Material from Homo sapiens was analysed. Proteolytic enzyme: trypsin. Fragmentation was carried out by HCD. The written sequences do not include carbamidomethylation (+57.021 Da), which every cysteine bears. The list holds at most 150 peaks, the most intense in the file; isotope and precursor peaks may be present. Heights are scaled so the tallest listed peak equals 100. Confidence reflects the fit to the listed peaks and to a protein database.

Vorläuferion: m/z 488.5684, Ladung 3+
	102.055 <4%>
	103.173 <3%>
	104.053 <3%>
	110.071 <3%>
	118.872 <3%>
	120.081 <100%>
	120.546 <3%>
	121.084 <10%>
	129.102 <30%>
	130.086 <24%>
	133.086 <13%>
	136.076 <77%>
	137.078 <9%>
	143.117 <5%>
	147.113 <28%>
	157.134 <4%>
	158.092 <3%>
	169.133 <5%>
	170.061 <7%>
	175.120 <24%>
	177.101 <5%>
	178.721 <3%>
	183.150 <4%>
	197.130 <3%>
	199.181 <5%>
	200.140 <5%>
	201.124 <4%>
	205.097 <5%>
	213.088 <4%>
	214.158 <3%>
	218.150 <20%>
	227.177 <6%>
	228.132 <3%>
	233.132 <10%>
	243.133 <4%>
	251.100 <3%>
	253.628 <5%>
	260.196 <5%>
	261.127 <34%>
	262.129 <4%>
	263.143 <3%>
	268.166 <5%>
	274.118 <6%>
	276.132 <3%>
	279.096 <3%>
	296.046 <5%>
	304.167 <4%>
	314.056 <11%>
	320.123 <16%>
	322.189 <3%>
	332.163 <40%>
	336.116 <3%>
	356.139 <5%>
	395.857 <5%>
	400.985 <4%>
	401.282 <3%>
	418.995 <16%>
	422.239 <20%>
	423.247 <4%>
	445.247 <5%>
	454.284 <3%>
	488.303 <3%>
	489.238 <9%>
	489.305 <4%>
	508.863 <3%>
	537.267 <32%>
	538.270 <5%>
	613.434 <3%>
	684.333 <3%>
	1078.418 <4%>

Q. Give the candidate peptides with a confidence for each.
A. M(ox)LAIYDGFDGFAK, 0.99

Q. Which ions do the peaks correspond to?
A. 104.053 is immonium M, 120.081 is immonium F, 121.084 is immonium F iso1, 129.102 is y1-H2O, 130.086 is y1-NH3, 136.076 is immonium Y, 137.078 is immonium Y iso1, 147.113 is y1, 177.101 is int(GF-CO), 197.130 is b2-CH4SO, 200.140 is y2-H2O, 201.124 is y2-NH3, 205.097 is int(GF), 218.150 is y2, 233.132 is a2, 251.100 is int(YD-CO), 261.127 is b2, 262.129 is b2 iso1, 268.166 is b3-CH4SO, 276.132 is int(GFA), 279.096 is int(YD), 304.167 is a3, 320.123 is int(DGF), 332.163 is b3, 336.116 is int(YDG), 422.239 is y4, 445.247 is b4, 537.267 is y5, 538.270 is y5 iso1, 684.333 is y6